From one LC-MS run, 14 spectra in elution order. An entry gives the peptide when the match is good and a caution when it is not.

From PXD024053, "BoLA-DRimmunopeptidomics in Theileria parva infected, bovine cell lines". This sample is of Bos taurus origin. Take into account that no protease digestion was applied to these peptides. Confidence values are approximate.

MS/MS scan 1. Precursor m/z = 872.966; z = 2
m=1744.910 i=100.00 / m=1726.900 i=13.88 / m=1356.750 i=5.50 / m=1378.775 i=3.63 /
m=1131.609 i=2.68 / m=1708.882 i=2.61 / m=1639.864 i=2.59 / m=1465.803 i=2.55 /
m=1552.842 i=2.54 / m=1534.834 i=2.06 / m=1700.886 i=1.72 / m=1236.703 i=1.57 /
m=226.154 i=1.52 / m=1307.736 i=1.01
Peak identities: 1131.609 is y12; 1356.750 is y14 +PK; 1236.703 is b12; 1307.736 is b13 +A; 1378.775 is b14 +A; 1465.803 is b15 +S; 1552.842 is b16 +S; 1639.864 is b17 +S; 1534.834 is b16-18; 1744.910 is precursor
Shortlist:
  EGTTPKPKRAAVAASSSS, probable
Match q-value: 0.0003

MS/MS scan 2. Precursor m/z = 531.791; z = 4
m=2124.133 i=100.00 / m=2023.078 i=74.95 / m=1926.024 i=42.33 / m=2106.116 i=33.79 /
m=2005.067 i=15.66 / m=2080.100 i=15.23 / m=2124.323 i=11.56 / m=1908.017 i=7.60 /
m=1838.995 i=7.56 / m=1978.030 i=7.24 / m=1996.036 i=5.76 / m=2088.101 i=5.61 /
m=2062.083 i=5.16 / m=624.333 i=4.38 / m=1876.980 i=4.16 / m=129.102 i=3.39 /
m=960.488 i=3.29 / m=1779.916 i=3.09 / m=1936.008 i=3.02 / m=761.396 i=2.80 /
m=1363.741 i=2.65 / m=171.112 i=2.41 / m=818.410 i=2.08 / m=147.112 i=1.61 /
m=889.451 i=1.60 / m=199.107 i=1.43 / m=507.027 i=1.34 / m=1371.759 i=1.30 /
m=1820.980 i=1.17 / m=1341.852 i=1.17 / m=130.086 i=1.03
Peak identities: 147.112 is y1 +K; 624.333 is y5; 761.396 is y6 +H; 818.410 is y7 +G; 889.451 is y8 +A; 960.488 is y9 +A; 1838.995 is y16; 1926.024 is y17 +S; 2023.078 is y18 +P; 199.107 is b2 +TP; 1363.741 is b13; 1978.030 is b18; 129.102 is y1-18; 130.086 is y1-17; 1820.980 is y16-18; 1908.017 is y17-18; 2005.067 is y18-18; 171.112 is a2; 2124.133 is precursor
Shortlist:
  TPSGKRYKFVAAGHGKYEK, secure
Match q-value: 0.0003; Source protein: Lymphocyte specific protein 1 (LSP1, A0AAA9S939)

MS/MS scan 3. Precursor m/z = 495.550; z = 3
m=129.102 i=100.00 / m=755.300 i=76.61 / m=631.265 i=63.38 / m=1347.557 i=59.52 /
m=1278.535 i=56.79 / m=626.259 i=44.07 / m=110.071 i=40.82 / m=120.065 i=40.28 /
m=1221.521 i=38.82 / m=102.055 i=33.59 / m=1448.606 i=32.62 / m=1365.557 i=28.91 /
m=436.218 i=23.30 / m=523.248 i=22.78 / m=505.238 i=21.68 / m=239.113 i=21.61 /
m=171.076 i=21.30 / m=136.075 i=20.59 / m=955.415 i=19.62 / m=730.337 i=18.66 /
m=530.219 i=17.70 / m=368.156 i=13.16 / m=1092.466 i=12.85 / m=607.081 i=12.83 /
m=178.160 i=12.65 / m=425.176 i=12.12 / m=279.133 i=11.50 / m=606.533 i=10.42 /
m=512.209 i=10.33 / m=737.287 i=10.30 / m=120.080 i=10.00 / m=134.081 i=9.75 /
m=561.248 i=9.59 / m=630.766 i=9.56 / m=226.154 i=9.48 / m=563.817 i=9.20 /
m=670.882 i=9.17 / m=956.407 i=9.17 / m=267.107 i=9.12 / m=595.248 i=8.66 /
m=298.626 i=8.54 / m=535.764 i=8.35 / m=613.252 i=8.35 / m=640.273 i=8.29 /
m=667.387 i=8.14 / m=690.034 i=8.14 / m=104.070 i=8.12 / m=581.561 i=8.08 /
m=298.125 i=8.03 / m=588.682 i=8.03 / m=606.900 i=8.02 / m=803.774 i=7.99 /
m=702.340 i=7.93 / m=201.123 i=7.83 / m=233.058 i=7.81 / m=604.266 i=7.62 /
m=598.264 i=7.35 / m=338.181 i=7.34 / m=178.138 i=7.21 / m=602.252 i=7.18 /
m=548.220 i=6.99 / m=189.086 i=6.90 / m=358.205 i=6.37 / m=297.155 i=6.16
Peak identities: 120.065 is y1 +T; 530.219 is y5; 631.265 is y6 +T; 730.337 is y7 +V; 436.218 is b4; 523.248 is b5 +S; 626.259 is b6 +C; 755.300 is b7 +E; 955.415 is b9 +VT; 1092.466 is b10 +H; 1221.521 is b11 +E; 1278.535 is b12 +G; 1365.557 is b13 +S; 102.055 is y1-18; 189.086 is y2-18; 512.209 is y5-18; 613.252 is y6-18; 505.238 is b5-18; 737.287 is b7-18; 602.252 is b11-18^2; 630.766 is b12-18^2; 1347.557 is b13-18; 598.264 is a6; 201.123 is internal-VT; 233.058 is internal-CE; 239.113 is internal-TH; 267.107 is internal-HE; 338.181 is internal-VTH; 368.156 is internal-THE; 425.176 is internal-THEG; 110.071 is Imm-H; 136.075 is Imm-Y
Shortlist:
  KGSYSCEVTHEGST, secure
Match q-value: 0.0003

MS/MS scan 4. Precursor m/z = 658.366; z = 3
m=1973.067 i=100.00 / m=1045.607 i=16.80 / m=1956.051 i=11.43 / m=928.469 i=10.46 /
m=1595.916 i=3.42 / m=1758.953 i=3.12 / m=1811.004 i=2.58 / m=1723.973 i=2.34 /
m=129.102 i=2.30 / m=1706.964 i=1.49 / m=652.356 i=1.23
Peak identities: 1045.607 is y10; 1758.953 is y16; 928.469 is b8; 1595.916 is b14; 1723.973 is b15 +Q; 1811.004 is b16 +S; 652.356 is precursor-18^3; 1973.067 is precursor
Shortlist:
  LTIAEERDKRLAAKQSSG, probable
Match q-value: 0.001

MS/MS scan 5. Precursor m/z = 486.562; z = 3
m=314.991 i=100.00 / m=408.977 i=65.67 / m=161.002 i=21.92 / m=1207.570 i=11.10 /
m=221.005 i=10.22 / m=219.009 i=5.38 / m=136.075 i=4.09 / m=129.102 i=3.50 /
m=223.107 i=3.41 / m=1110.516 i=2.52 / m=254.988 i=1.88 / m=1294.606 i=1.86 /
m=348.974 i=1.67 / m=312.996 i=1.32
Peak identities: 223.107 is y2 +FG; 1110.516 is y9; 1207.570 is y10 +P; 1294.606 is y11 +S; 136.075 is Imm-Y
Shortlist:
  YSPSYKEDKHFG, probable
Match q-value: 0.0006

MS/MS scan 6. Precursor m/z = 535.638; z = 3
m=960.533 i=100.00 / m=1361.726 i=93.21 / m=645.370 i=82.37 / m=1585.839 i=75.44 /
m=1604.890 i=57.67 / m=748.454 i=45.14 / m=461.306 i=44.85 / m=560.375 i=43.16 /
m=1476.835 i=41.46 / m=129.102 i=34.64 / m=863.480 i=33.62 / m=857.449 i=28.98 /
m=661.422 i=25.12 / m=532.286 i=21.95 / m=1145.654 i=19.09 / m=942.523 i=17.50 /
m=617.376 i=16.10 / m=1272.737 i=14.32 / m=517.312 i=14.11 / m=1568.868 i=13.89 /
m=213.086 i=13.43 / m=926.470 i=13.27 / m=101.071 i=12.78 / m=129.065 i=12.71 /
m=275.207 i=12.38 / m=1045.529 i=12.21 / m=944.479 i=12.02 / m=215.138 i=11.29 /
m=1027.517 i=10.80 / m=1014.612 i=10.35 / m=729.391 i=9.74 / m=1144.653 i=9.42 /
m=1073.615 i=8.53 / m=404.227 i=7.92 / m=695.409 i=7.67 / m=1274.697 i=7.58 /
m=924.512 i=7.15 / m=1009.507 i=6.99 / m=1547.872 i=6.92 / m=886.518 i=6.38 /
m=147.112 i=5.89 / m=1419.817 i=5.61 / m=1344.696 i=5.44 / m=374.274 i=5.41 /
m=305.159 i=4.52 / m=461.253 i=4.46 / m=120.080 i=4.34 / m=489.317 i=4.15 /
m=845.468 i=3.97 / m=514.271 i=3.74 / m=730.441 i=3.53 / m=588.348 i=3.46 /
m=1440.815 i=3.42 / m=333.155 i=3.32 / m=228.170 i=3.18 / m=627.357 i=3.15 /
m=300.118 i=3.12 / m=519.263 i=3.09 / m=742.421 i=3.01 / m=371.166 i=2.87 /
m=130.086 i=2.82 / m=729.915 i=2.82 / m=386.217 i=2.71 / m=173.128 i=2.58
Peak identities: 147.112 is y1 +K; 275.207 is y2 +K; 374.274 is y3 +V; 461.306 is y4 +S; 560.375 is y5 +V; 661.422 is y6 +T; 748.454 is y7 +S; 863.480 is y8 +D; 960.533 is y9 +P; 1073.615 is y10 +L; 1144.653 is y11 +A; 1272.737 is y12 +K; 1419.817 is y13 +F; 1476.835 is y14 +G; 1547.872 is y15 +A; 129.065 is b2 +GA; 333.155 is b4 +GF; 461.253 is b5 +K; 532.286 is b6 +A; 645.370 is b7 +L; 742.421 is b8 +P; 857.449 is b9 +D; 944.479 is b10 +S; 1045.529 is b11 +T; 129.102 is y1-18; 130.086 is y1-17; 730.441 is y7-18; 845.468 is y8-18; 942.523 is y9-18; 514.271 is b6-18; 627.357 is b7-18; 926.470 is b10-18; 1027.517 is b11-18; 101.071 is a2; 305.159 is a4; 617.376 is a7; 1604.890 is precursor; 213.086 is internal-PD; 228.170 is internal-VK; 300.118 is internal-PDS; 404.227 is internal-AGFK; 120.080 is Imm-F
Shortlist:
  GAGFKALPDSTVSVKK, secure
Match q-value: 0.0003; Source protein: Next to BRCA1 gene 1 protein (NBR1, A6QQS9)

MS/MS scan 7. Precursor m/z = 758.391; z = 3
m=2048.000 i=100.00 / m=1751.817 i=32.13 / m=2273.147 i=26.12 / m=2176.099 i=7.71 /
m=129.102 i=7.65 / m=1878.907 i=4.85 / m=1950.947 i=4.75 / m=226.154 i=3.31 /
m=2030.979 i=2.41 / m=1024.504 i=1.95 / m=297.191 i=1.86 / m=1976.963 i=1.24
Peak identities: 1751.817 is y15; 1950.947 is y17 +AK; 2048.000 is y18 +P; 1024.504 is y18^2; 2176.099 is y19 +K; 226.154 is b2 +PK; 2030.979 is y18-17; 2273.147 is precursor; 297.191 is internal-KPA
Shortlist:
  PKPAKPMSQMRMATPMLMRA, uncertain

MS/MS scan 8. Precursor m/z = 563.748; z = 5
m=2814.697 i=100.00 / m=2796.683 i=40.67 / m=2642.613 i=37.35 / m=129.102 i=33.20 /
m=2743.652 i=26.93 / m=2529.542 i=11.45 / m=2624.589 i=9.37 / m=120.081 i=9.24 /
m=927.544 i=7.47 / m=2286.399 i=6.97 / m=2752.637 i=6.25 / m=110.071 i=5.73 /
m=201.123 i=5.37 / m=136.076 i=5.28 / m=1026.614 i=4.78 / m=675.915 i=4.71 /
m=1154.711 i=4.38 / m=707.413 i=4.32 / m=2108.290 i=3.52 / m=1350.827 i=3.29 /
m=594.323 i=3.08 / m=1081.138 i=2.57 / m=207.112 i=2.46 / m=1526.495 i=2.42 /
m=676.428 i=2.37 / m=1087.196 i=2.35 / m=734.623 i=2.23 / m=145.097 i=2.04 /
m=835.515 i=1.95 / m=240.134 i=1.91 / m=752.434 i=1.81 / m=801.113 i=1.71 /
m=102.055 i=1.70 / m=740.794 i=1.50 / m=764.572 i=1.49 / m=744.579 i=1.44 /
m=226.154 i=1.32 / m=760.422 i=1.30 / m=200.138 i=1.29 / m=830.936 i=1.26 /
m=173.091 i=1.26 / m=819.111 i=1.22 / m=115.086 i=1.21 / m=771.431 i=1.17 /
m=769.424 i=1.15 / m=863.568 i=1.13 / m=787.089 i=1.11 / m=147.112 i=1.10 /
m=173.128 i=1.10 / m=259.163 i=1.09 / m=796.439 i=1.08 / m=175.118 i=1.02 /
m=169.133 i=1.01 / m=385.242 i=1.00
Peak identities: 147.112 is y1 +K; 594.323 is y5; 707.413 is y6 +I; 835.515 is y7 +K; 2286.399 is y19; 2529.542 is y21 +KD; 2642.613 is y22 +L; 2743.652 is y23 +T; 173.091 is b2 +AT; 2108.290 is b18; 129.102 is y1-18; 2624.589 is y22-18; 145.097 is a2; 2814.697 is precursor
Shortlist:
  ATLKDITRRLKSIKNIQKITKSMK, probable
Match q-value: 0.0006; Source protein: ATP synthase F(1) complex subunit gamma, mitochondrial (ATP5F1C, P05631)

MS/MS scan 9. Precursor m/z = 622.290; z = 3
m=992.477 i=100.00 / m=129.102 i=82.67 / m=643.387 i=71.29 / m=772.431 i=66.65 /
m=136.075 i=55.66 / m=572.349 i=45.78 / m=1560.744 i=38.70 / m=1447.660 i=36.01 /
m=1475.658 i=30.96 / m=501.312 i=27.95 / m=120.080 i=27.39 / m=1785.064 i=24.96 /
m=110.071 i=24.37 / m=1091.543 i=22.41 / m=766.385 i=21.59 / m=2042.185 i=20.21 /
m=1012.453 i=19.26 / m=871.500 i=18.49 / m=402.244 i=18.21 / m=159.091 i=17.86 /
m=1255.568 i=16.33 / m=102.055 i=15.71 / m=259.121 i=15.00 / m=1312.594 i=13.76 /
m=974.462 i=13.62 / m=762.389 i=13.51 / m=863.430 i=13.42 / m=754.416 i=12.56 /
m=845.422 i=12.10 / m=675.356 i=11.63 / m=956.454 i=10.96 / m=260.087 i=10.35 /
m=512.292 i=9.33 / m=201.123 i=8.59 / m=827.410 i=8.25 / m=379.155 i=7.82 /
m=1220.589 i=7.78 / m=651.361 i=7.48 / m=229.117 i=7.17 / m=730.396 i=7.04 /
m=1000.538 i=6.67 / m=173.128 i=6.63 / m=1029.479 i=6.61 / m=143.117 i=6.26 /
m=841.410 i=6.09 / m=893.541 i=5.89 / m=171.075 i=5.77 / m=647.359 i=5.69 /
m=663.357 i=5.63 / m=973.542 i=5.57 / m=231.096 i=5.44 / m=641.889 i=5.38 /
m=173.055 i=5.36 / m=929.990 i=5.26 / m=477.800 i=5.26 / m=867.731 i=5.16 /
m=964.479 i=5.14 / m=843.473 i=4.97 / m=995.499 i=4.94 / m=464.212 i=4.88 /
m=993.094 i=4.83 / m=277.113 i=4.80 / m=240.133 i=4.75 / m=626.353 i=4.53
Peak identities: 277.113 is y3 +SNG; 651.361 is b5; 766.385 is b6 +D; 1012.453 is b8 +MD; 1255.568 is b10 +KD; 1312.594 is b11 +G; 1475.658 is b12 +Y; 173.055 is y2-17; 260.087 is y3-17; 1447.660 is a12; 120.080 is Imm-F; 136.075 is Imm-Y
Shortlist:
  AFRIYDMDKDGYISNG, probable
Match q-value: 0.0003
Likely co-fragmented peptide: IRQNYSTEVEAAVNRL (3+), giving 402.244 is y3; 501.312 is y4; 512.292 is b4; 572.349 is y5; 643.387 is y6; 675.356 is b5; 762.389 is b6; 772.431 is y7; 863.430 is b7; 871.500 is y8; 992.477 is b8; 1000.538 is y9; 1091.543 is b9; 1220.589 is b10

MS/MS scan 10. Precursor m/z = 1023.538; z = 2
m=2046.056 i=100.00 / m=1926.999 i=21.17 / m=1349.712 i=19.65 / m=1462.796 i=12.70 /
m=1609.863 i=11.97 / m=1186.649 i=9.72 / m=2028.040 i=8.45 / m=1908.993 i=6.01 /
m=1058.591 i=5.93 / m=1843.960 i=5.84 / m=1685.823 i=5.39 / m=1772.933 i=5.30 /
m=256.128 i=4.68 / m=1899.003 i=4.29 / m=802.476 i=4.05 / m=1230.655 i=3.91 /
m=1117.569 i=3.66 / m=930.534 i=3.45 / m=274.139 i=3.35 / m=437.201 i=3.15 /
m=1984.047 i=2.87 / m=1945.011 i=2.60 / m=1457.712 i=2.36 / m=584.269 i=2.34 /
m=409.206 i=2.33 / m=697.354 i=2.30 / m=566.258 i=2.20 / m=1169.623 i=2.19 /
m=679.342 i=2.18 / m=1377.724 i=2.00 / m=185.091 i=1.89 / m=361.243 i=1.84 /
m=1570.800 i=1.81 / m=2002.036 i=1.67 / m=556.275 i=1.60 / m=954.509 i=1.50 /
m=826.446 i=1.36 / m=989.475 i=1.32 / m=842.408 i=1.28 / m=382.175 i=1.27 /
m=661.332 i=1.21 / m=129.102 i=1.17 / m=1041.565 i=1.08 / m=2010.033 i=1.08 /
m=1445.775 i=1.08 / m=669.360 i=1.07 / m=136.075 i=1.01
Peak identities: 361.243 is y3 +KLT; 802.476 is y7; 930.534 is y8 +Q; 1058.591 is y9 +Q; 1186.649 is y10 +Q; 1349.712 is y11 +Y; 1462.796 is y12 +L; 1609.863 is y13 +F; 1772.933 is y14 +Y; 1843.960 is y15 +A; 1945.011 is y16 +T; 274.139 is b3 +TTA; 437.201 is b4 +Y; 584.269 is b5 +F; 697.354 is b6 +L; 1457.712 is b12; 1570.800 is b13 +L; 1685.823 is b14 +D; 1926.999 is b16 +KL; 1041.565 is y9-17; 1169.623 is y10-17; 1445.775 is y12-17; 185.091 is b2-18; 256.128 is b3-18; 566.258 is b5-18; 679.342 is b6-18; 842.408 is b7-18; 1908.993 is b16-18; 409.206 is a4; 556.275 is a5; 669.360 is a6; 1899.003 is a16; 2046.056 is precursor; 382.175 is internal-AYF; 136.075 is Imm-Y
Shortlist:
  TTAYFLYQQQGRLDKLT, secure
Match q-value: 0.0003

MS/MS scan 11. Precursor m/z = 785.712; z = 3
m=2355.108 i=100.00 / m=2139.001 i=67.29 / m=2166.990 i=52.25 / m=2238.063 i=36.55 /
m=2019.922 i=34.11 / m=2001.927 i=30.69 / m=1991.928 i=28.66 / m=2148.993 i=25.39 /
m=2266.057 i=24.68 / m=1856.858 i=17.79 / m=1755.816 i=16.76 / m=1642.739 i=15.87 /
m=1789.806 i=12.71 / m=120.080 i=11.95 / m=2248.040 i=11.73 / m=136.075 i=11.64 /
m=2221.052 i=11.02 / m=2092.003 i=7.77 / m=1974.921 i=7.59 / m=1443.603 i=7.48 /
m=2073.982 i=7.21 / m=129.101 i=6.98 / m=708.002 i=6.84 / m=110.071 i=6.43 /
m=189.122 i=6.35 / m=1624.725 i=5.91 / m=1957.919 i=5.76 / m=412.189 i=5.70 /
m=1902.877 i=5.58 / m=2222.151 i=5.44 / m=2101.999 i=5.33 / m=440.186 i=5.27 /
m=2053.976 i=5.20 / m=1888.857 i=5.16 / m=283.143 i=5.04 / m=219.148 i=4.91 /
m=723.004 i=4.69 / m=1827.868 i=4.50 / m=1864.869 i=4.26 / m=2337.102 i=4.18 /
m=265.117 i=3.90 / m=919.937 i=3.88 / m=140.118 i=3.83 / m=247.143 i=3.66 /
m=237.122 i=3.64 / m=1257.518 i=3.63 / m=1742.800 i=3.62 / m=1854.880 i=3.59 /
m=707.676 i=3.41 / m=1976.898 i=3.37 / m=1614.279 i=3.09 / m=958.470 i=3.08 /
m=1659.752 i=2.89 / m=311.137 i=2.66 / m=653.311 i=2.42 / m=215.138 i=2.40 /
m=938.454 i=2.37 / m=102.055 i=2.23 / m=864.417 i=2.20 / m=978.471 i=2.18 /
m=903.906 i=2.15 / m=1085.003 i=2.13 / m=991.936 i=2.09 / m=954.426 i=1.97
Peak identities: 189.122 is y2 +VA; 958.470 is y17^2; 440.186 is b5; 1257.518 is b13; 1443.603 is b14 +W; 1642.739 is b16 +KA; 1755.816 is b17 +L; 1856.858 is b18 +T; 2019.922 is b19 +Y; 2166.990 is b20 +F; 2266.057 is b21 +V; 1624.725 is b16-18; 919.937 is b18-18^2; 2001.927 is b19-18; 2148.993 is b20-18; 2248.040 is b21-18; 412.189 is a5; 1991.928 is a19; 2139.001 is a20; 2238.063 is a21; 2355.108 is precursor; 215.138 is internal-LT; 219.148 is internal-FV-28; 237.122 is internal-TY-28; 247.143 is internal-FV; 265.117 is internal-TY; 283.143 is internal-YF-28; 311.137 is internal-YF; 102.055 is Imm-E; 110.071 is Imm-H; 120.080 is Imm-F; 136.075 is Imm-Y
Shortlist:
  SSGAHGEEGSARMWKALTYFVA, probable
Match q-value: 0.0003; Source protein: Cytochrome c oxidase subunit 6A1, mitochondrial (COX6A1, P13182)

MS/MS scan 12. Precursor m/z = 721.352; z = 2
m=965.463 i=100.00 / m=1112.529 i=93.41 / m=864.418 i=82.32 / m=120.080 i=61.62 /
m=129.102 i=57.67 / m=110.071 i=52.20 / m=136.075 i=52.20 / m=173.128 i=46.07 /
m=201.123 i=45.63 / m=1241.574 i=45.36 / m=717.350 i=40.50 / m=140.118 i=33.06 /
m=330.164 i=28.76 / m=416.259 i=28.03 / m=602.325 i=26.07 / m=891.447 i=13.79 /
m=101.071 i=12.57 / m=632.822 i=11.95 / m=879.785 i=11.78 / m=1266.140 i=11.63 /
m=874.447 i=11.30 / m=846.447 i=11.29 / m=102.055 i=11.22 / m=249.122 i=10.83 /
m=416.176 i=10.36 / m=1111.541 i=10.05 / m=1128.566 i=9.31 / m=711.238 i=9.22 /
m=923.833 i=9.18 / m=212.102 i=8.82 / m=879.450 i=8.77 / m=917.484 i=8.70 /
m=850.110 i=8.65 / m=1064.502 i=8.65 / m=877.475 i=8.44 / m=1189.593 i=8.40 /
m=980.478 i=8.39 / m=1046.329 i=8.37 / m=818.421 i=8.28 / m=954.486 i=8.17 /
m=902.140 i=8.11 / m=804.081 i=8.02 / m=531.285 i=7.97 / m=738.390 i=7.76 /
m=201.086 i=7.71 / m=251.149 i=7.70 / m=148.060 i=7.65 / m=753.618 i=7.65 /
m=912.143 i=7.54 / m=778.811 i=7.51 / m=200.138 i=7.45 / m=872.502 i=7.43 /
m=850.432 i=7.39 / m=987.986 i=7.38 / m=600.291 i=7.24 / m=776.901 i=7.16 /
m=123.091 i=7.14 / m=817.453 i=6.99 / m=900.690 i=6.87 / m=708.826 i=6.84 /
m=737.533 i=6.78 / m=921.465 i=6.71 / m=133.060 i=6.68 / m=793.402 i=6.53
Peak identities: 416.259 is y4; 531.285 is y5 +D; 602.325 is y6 +A; 717.350 is y7 +D; 864.418 is y8 +F; 965.463 is y9 +T; 1112.529 is y10 +F; 1241.574 is y11 +E; 201.123 is b2 +SL; 330.164 is b3 +E; 173.128 is a2; 249.122 is internal-FT; 102.055 is Imm-E; 120.080 is Imm-F
Shortlist:
  SLEFTFDADARVA, secure
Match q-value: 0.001; Source protein: E3 ubiquitin-protein ligase (MGRN1, A0AAA9RXI4)

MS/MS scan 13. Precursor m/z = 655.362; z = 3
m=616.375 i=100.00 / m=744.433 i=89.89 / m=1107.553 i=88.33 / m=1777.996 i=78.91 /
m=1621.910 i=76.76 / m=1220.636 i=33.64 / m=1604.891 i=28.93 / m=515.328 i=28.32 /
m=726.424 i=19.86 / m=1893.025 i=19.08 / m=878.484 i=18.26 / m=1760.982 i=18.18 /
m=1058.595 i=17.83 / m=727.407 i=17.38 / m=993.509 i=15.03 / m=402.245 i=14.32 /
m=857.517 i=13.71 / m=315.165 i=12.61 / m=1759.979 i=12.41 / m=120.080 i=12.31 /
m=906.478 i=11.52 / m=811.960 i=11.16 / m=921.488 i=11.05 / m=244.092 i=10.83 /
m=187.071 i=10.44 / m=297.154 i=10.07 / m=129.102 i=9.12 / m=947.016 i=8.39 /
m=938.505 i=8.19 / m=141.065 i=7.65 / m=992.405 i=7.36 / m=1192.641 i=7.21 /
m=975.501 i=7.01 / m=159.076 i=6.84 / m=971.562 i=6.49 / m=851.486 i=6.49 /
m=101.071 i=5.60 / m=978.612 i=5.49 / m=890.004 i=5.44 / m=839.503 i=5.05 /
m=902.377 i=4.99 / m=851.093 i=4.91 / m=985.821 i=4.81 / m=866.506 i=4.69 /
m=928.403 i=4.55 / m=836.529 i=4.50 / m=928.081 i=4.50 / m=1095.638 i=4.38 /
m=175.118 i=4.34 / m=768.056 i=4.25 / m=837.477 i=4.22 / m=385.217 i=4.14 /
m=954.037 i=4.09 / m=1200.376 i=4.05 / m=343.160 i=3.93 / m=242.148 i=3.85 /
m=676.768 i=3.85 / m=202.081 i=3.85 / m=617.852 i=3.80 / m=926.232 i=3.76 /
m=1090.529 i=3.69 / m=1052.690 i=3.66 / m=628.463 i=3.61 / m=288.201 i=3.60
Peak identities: 175.118 is y1 +R; 288.201 is y2 +L; 402.245 is y3 +N; 515.328 is y4 +L; 616.375 is y5 +T; 744.433 is y6 +Q; 857.517 is y7 +L; 971.562 is y8 +N; 1058.595 is y9 +S; 1621.910 is y13; 1777.996 is y15 +GV; 1893.025 is y16 +D; 947.016 is y16^2; 187.071 is b2 +AD; 244.092 is b3 +G; 343.160 is b4 +V; 906.478 is b8; 993.509 is b9 +S; 1107.553 is b10 +N; 1220.636 is b11 +L; 385.217 is y3-17; 726.424 is y6-18; 727.407 is y6-17; 839.503 is y7-18; 1604.891 is y13-17; 1759.979 is y15-18; 1760.982 is y15-17; 938.505 is y16-17^2; 975.501 is b9-18; 1090.529 is b10-17; 159.076 is a2; 315.165 is a4; 878.484 is a8; 1192.641 is a11; 202.081 is internal-SN; 242.148 is internal-LQ; 101.071 is Imm-Q; 120.080 is Imm-F
Shortlist:
  ADGVFRFLSNLQTLNLR, secure
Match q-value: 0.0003; Source protein: Leucine-rich repeats and immunoglobulin-like domains protein 2 (LRIG2, E1BIT3)

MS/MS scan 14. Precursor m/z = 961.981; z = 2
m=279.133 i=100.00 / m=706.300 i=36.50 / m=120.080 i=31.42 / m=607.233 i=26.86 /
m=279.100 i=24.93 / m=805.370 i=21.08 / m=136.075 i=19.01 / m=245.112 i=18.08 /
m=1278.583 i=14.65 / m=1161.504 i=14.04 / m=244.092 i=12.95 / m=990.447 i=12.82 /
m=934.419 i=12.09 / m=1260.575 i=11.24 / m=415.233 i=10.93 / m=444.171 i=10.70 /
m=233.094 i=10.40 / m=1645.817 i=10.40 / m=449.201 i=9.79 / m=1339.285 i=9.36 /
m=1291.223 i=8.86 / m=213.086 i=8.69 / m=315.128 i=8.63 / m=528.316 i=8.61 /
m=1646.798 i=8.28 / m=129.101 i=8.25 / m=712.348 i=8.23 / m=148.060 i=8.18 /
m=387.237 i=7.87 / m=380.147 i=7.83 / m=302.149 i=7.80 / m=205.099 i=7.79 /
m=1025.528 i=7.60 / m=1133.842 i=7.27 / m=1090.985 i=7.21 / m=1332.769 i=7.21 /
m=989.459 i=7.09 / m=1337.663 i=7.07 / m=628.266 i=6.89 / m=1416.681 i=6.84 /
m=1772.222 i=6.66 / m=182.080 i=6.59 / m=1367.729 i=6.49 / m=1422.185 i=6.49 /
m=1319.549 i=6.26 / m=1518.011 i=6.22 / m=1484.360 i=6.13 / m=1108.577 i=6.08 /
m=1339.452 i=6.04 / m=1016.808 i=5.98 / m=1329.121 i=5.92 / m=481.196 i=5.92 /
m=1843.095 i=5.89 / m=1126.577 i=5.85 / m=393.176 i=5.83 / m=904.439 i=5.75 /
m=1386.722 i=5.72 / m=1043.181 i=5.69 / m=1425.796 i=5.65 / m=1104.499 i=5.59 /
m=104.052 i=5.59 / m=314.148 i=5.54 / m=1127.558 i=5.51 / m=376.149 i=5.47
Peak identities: 182.080 is y1 +Y; 279.133 is y2 +P; 393.176 is y3 +N; 302.149 is b3 +GPF; 415.233 is b4 +L; 528.316 is b5 +I; 1367.729 is b13; 376.149 is y3-17; 387.237 is a4; 120.080 is Imm-F; 136.075 is Imm-Y
Shortlist:
  GPFLIQPDGVTLEYNPY, probable
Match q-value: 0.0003